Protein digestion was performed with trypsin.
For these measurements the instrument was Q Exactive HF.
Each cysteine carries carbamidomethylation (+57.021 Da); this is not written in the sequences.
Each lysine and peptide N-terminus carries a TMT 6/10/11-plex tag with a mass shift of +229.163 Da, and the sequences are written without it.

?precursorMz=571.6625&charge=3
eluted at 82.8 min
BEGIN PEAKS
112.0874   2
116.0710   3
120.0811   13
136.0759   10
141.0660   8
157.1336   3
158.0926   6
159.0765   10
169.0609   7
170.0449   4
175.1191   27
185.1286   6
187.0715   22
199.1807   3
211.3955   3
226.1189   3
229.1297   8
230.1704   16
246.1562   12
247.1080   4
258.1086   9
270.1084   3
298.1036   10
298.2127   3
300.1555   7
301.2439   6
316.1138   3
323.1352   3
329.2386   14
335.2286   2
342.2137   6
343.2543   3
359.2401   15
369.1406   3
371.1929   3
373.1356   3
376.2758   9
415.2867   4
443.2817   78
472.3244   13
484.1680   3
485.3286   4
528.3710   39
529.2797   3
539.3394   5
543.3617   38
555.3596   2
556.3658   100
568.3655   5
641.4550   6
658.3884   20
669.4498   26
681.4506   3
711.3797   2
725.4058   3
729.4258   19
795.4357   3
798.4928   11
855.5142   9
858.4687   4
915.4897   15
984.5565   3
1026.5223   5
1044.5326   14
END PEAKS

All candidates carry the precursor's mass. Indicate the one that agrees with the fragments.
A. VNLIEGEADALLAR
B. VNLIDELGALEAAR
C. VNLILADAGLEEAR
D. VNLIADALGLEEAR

It's A: VNLIEGEADALLAR. Matched b and y ions: 17 for A, 7 for B, 7 for C and 9 for D.

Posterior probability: 0.99
Fragment annotation:
- immonium R-NH3, 112.0874
- internal-AL-CO, 157.1336
- y1-NH3, 158.0926
- internal-EG-CO, 159.0765
- internal-EG-H2O, 169.0609
- y1, 175.1191
- internal-AL, 185.1286
- internal-EG, 187.0715
- y2-NH3, 229.1297
- tag ion, 230.1704
- y2, 246.1562
- internal-GEA, 258.1086
- internal-EGE-H2O, 298.1036
- internal-ALL, 298.2127
- internal-IEG, 300.1555
- a1, 301.2439
- internal-EGE, 316.1138
- b1, 329.2386
- y3-NH3, 342.2137
- y3, 359.2401
- internal-ADAL, 371.1929
- internal-GEAD, 373.1356
- a2, 415.2867
- b2, 443.2817
- y4, 472.3244
- a3, 528.3710
- b3-NH3, 539.3394
- y5, 543.3617
- b3, 556.3658
- a4, 641.4550
- y6, 658.3884
- b4, 669.4498
- y7, 729.4258
- b5, 798.4928
- b6, 855.5142
- y8, 858.4687
- y9, 915.4897
- b7, 984.5565
- y10-H2O, 1026.5223
- y10, 1044.5326